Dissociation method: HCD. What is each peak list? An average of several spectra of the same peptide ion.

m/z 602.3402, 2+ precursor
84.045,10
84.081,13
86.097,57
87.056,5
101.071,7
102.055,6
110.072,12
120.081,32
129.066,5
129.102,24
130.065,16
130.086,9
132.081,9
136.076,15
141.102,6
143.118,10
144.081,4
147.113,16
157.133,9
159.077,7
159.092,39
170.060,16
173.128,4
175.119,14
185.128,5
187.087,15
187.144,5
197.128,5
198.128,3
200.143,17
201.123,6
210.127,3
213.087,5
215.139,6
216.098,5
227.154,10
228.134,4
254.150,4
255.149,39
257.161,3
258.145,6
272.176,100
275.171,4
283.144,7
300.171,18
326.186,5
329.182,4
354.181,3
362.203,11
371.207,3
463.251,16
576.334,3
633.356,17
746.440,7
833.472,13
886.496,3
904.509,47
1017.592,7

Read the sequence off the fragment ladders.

Given a precursor m/z of 602.3402 and a charge of 2+, the neutral mass equals 1202.666 Da.

y ladder (C-terminus first), start = water + proton (19.018):
y1 147.113: +128.095 = K
y2 275.171: +128.058 = Q
y3 362.203: +87.032 = S
y4 463.251: +101.048 = T
y5 576.334: +113.083 = L/I
y6 633.356: +57.022 = G
y7 746.440: +113.084 = L/I
y8 833.472: +87.032 = S
y9 904.509: +71.037 = A
y10 1017.592: +113.083 = L/I
Going from the last y ion to the whole peptide (MH+): 186.08 = W

Here is the b series, read from the N-terminus and starting from a proton (1.007):
b2 300.171: +299.164 = possibly L/I + W (order not shown)
b3 371.207: +71.036 = A

The assignment is WIASLGITSQK, and calculation gives its mass as 1202.666 Da. Telling L from I takes more than these masses.

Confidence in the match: 99%
Fragment ions:
Q-NH3 immonium 84.045
K-NH3 immonium 84.081
L/I immonium 86.097
Q immonium 101.071
y1-H2O 129.102
y1-NH3 130.086
y1 147.113
int(IA-CO) 157.133
int(AS) 159.077
W immonium 159.092
int(SL-CO) 173.128
int(IA) 185.128
int(IT-CO) 187.144
int(IT-H2O) 197.128
int(SL) 201.123
int(IT) 215.139
int(SQ) 216.098
y2-H2O 257.161
y2-NH3 258.145
a2 272.176
y2 275.171
b2 300.171
int(ASLG) 329.182
y3 362.203
b3 371.207
y4 463.251
y5 576.334
y6 633.356
y7 746.440
y8 833.472
y9-H2O 886.496
y9 904.509
y10 1017.592